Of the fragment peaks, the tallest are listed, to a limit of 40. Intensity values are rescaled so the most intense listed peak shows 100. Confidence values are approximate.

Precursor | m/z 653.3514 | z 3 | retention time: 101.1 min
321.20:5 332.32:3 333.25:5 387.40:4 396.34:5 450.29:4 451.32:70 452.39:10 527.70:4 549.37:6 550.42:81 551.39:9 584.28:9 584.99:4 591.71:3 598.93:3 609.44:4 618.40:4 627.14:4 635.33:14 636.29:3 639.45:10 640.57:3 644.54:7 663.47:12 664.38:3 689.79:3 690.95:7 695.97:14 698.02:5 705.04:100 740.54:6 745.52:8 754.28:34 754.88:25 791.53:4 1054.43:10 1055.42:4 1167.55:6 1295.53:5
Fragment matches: 332.32 y3++; 396.34 y4++; 451.32 y1; 452.39 y1 M+1; 527.70 b9++; 550.42 y2; 551.39 y2 M+1; 584.28 b10++; 639.45 b11-H2O++; 663.47 y3; 664.38 y3 M+1; 695.97 b12-H2O++; 705.04 b12++; 745.52 b13-H2O++; 754.28 b13++; 791.53 y4; 1054.43 b9; 1055.42 b9 M+1; 1167.55 b10; 1295.53 b11
Candidate: DHTLEDEDVIQIVK[+304.2071] (prob. 90%)
Calculated mass: 1957.0329 Da
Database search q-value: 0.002
Source protein: Developmentally-regulated GTP-binding protein 1 (DRG1, Q9Y295)
Residues: 353-366
Neutral mass: 1957.032 Da
Order taken from the database: D1-V9

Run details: Species: Homo sapiens. Experimental condition: strain: HEK293; material: streptavidin pulldown of cell lysate; extract: biotinylated proteins (BASU proximity labelling, streptavidin enrichment); mixed conditions: ZIKV sfRNA-BoxB or control RNA motif, Zika virus or mock infection. Cleavage enzyme: trypsin. Setup: Q Exactive HF, CID. Fragment masses are of low resolution, good to about 0.5 m/z.